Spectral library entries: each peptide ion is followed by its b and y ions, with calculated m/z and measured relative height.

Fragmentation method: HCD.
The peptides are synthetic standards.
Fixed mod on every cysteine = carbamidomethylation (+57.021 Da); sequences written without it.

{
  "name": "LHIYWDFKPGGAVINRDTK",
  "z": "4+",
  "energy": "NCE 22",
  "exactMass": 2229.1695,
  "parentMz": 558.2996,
  "mz_array": [147.113, 248.160, 251.150, 364.234, 376.544, 419.242, 468.265, 515.786, 527.298, 552.287, 564.312, 568.634, 622.988, 628.359, 633.331, 660.683, 661.679, 693.354, 695.362, 701.894, 706.369, 713.377, 742.888, 746.416, 759.407, 828.404, 852.447, 975.472],
  "intensity_array": [2, 48, 25, 10, 4, 2, 33, 2, 2, 5, 55, 4, 15, 2, 2, 56, 100, 4, 2, 2, 4, 2, 3, 1, 2, 17, 5, 9],
  "assignment": ["y1", "y2", "b2", "b3", "y11^3", "y12^3", "y13^3", "y10^2", "b4", "b8^2", "y11^2", "y15^3", "y16^3", "y12^2", "y5", "y17^3", "b17^3", "b12^2", "b18^3", "y13^2", "y18^3", "b5", "b13^2", "y6", "y14^2", "b6", "y15^2", "b7"]
}

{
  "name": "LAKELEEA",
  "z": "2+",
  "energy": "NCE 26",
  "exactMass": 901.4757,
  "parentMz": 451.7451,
  "mz_array": [185.128, 219.098, 313.223, 342.700, 348.140, 407.221, 442.266, 461.224, 555.350, 590.267, 684.393, 718.362, 789.399, 813.435],
  "intensity_array": [38, 30, 7, 11, 8, 20, 26, 3, 30, 3, 97, 95, 100, 34],
  "assignment": ["b2", "y2", "b3", "b6^2", "y3", "b7^2", "b4", "y4", "b5", "y5", "b6", "y6", "y7", "b7"]
}

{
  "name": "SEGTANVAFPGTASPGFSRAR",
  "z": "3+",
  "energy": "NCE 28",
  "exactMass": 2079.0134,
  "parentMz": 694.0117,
  "mz_array": [175.119, 217.082, 274.103, 375.151, 446.188, 553.789, 560.231, 602.315, 659.299, 675.849, 711.368, 760.902, 790.432, 817.924, 853.442, 903.966, 932.477, 1203.623],
  "intensity_array": [2, 13, 5, 4, 2, 2, 2, 51, 4, 31, 100, 26, 1, 46, 31, 5, 29, 2],
  "assignment": ["y1", "b2", "b3", "b4", "b5", "y11^2", "b6", "y12^2", "b7", "y13^2", "y14^2", "y15^2", "y7", "y16^2", "y17^2", "y18^2", "y19^2", "y12"]
}

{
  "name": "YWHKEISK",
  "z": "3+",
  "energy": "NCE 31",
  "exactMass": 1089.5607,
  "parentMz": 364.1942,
  "mz_array": [147.113, 234.145, 302.687, 347.229, 350.150, 371.216, 372.677, 464.256, 476.271, 487.209, 604.366, 741.425, 744.346],
  "intensity_array": [47, 74, 2, 25, 4, 100, 2, 22, 39, 9, 49, 25, 4],
  "assignment": ["y1", "y2", "y5^2", "y3", "b2", "y6^2", "b5^2", "y7^2", "y4", "b3", "y5", "y6", "b5"]
}

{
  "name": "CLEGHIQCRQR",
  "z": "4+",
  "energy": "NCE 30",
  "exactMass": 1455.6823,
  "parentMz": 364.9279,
  "mz_array": [175.119, 303.178, 310.158, 333.175, 352.182, 355.668, 374.188, 395.196, 430.730, 499.259, 527.770, 592.291, 710.329],
  "intensity_array": [39, 8, 4, 47, 40, 16, 37, 8, 100, 18, 66, 47, 3],
  "assignment": ["y1", "y2", "y4^2", "y7^3", "y8^3", "b6^2", "y5^2", "y9^3", "y6^2", "y7^2", "y8^2", "y9^2", "b6"]
}

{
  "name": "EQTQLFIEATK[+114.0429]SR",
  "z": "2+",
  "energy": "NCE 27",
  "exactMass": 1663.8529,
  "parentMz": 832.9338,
  "mz_array": [175.119, 258.108, 262.151, 359.156, 487.215, 504.289, 600.299, 605.337, 653.859, 676.374, 702.362, 704.383, 747.367, 805.416, 860.451, 918.500, 989.494, 1065.569, 1178.653, 1306.711, 1407.759],
  "intensity_array": [4, 12, 7, 5, 6, 9, 13, 16, 1, 31, 2, 8, 6, 67, 4, 65, 1, 100, 42, 14, 17],
  "assignment": ["y1", "b2", "y2", "b3", "b4", "y3", "b5", "y4", "y10^2", "y5", "b11^2", "y11^2", "b6", "y6", "b7", "y7", "b8", "y8", "y9", "y10", "y11"]
}

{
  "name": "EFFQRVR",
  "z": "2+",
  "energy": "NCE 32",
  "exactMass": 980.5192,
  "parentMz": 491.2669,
  "mz_array": [175.119, 274.187, 277.118, 279.677, 353.211, 426.746, 558.347, 705.415, 708.346, 807.415],
  "intensity_array": [60, 21, 26, 7, 21, 100, 11, 18, 34, 14],
  "assignment": ["y1", "y2", "b2", "y4^2", "y5^2", "y6^2", "y4", "y5", "b5", "b6"]
}

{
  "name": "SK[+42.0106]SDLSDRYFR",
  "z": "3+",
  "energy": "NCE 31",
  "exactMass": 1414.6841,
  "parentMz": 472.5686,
  "mz_array": [175.119, 258.145, 321.180, 422.209, 478.751, 485.251, 536.265, 579.781, 664.833],
  "intensity_array": [5, 9, 12, 3, 32, 2, 12, 100, 9],
  "assignment": ["y1", "b2", "y4^2", "y6^2", "y7^2", "y3", "y8^2", "y9^2", "y10^2"]
}

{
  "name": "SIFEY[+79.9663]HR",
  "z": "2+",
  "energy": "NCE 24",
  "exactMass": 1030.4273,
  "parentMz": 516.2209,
  "mz_array": [175.119, 201.123, 312.178, 348.192, 416.163, 472.705, 477.234, 555.208, 684.250, 831.319, 857.323],
  "intensity_array": [5, 22, 3, 4, 100, 6, 1, 13, 23, 83, 1],
  "assignment": ["y1", "b2", "y2", "b3", "y5^2", "y6^2", "b4", "y3", "y4", "y5", "b6"]
}

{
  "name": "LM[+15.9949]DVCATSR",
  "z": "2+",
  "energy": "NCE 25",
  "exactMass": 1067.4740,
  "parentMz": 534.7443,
  "mz_array": [175.119, 261.127, 262.151, 363.199, 376.154, 434.236, 475.222, 478.202, 594.266, 635.253, 693.335, 706.290, 808.362, 955.397],
  "intensity_array": [2, 40, 5, 8, 18, 12, 13, 34, 50, 2, 17, 2, 100, 10],
  "assignment": ["y1", "b2", "y2", "y3", "b3", "y4", "b4", "y8^2", "y5", "b5", "y6", "b6", "y7", "y8"]
}

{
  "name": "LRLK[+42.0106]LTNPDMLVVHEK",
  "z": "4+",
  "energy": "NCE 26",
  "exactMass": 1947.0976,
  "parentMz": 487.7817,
  "mz_array": [147.113, 207.111, 256.645, 276.155, 277.195, 306.179, 333.737, 356.523, 362.721, 383.277, 384.261, 394.538, 413.214, 428.241, 441.282, 485.755, 512.283, 534.281, 547.322, 553.382, 591.303, 611.351, 612.345, 612.842, 641.827, 666.466, 698.369, 724.435, 767.514, 855.476, 881.557, 970.503, 1067.555],
  "intensity_array": [4, 1, 3, 5, 20, 3, 5, 29, 2, 4, 19, 1, 17, 4, 6, 4, 28, 100, 4, 50, 19, 31, 10, 2, 9, 29, 2, 16, 11, 15, 16, 10, 10],
  "assignment": ["y1", "y3^2", "y4^2", "y2", "b4^2", "y5^2", "b5^2", "y9^3", "y6^2", "b3", "b6^2", "y10^3", "y3", "y7^2", "b7^2", "y8^2", "y4", "y9^2", "b9^2", "b4", "y10^2", "y5", "y15^3", "b10^2", "y11^2", "b5", "y12^2", "y6", "b6", "y7", "b7", "y8", "y9"]
}

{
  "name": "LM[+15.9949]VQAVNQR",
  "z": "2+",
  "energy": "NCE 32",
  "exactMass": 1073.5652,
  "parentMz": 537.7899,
  "mz_array": [175.119, 261.127, 360.195, 417.220, 481.248, 488.254, 516.289, 559.291, 587.326, 715.385, 814.453, 961.488],
  "intensity_array": [8, 59, 11, 16, 5, 2, 15, 3, 38, 53, 100, 2],
  "assignment": ["y1", "b2", "b3", "y3", "y8^2", "b4", "y4", "b5", "y5", "y6", "y7", "y8"]
}

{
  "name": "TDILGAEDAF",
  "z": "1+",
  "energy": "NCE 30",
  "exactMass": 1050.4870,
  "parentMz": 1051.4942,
  "mz_array": [166.086, 217.082, 237.123, 330.166, 352.150, 443.250, 481.193, 500.271, 571.309, 609.251, 700.351, 722.336, 815.378, 886.415],
  "intensity_array": [10, 5, 6, 100, 7, 10, 6, 20, 32, 8, 16, 8, 19, 9],
  "assignment": ["y1", "b2", "y2", "b3", "y3", "b4", "y4", "b5", "b6", "y6", "b7", "y7", "b8", "b9"]
}